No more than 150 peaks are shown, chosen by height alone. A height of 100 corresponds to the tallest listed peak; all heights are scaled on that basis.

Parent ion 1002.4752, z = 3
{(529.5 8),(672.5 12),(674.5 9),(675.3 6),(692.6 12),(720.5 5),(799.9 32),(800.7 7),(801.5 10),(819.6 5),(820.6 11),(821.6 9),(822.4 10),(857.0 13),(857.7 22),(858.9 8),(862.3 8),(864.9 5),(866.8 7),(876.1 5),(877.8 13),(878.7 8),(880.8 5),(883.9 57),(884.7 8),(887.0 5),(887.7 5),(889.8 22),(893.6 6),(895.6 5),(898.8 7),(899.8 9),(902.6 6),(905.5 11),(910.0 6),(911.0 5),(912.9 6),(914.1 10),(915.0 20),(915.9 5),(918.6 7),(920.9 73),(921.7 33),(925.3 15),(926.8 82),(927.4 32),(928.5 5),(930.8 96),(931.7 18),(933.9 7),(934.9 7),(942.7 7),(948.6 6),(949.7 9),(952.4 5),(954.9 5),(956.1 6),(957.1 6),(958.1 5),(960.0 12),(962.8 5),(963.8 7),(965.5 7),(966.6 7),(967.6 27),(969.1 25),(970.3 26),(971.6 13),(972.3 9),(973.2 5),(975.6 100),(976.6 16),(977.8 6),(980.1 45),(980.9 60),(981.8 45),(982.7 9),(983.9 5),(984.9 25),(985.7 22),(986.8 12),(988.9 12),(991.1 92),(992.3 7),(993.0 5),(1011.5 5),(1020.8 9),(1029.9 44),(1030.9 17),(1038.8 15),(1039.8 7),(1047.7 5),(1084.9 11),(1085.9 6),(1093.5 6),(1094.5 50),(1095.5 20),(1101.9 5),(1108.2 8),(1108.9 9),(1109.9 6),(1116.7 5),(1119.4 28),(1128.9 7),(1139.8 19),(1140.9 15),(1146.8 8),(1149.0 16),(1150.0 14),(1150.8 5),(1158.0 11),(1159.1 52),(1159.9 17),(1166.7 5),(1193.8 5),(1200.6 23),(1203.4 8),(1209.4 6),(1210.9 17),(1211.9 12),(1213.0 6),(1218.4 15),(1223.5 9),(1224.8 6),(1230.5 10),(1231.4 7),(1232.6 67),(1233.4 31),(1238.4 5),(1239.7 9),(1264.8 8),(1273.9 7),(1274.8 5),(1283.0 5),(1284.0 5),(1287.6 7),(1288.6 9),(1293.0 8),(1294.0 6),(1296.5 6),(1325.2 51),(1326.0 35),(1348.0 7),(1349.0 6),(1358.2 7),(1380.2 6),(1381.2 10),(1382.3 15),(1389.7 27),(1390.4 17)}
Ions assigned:
m/z 529.5: y5
m/z 967.6: y8 +FQY
m/z 799.9: y14^2
m/z 857.0: y15^2 +D
m/z 930.8: y16^2 +F
m/z 980.1: y17^2 +V
m/z 1029.9: y18^2 +V
m/z 1094.5: y19^2 +E
m/z 1159.1: y20^2 +E
m/z 926.8: y24^3
m/z 975.6: b17-18^2
Call: EVEGQM[Oxidation]EEVVFDHLHATAFQYSPLGR
Confidence: firm, 99%
PTMs: oxidation on M6
Chemical formula: C133H197N35O43S
Calculated mass: 3004.4025 Da
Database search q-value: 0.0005
Measured neutral mass: 3004.404 Da
Order taken from the database: E1-V2, E3-M6, H13-A18, F19-Y21, S22-R26

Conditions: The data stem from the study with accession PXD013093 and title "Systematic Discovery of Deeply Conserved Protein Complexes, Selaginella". Sample source (organism): Selaginella moellendorffii. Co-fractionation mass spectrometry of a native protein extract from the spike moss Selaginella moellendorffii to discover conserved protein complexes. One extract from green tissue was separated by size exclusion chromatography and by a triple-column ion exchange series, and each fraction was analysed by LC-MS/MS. Sample details: run type: fraction series; material: green tissue; extract: native protein extract, size exclusion chromatography; fraction: SEC fraction 04. Proteins were proteolysed with trypsin. The data come from Orbitrap Fusion Lumos. Expect fragment mass errors of up to 0.5 m/z.